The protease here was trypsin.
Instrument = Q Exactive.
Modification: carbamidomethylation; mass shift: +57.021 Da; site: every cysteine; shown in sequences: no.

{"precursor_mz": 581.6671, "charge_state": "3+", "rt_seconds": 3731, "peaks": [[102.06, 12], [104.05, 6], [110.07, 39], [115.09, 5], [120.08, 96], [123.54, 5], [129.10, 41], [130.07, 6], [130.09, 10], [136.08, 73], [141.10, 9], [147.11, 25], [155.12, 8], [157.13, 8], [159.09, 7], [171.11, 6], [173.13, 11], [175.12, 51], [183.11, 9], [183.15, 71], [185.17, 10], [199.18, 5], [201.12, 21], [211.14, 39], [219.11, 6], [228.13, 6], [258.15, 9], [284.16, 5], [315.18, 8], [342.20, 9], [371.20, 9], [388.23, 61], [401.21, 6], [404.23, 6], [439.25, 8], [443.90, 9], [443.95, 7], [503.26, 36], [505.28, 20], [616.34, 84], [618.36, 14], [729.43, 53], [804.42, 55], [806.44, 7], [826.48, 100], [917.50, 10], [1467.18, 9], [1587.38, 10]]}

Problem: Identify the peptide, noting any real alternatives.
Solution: KAFASIADLPLIDVNR
Reliability: confident

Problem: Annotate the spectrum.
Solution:
120.08,Imm-F
173.13,internal SI-CO
175.12,y1
183.11,b2-NH3
183.15,internal LP-CO
201.12,internal SI
211.14,internal LP
219.11,internal AF
342.20,internal LID
371.20,y3-NH3
388.23,y3
401.21,b4-NH3
503.26,y4
505.28,b5
616.34,y5
618.36,b6
729.43,y6
804.42,b8
826.48,y7
917.50,b9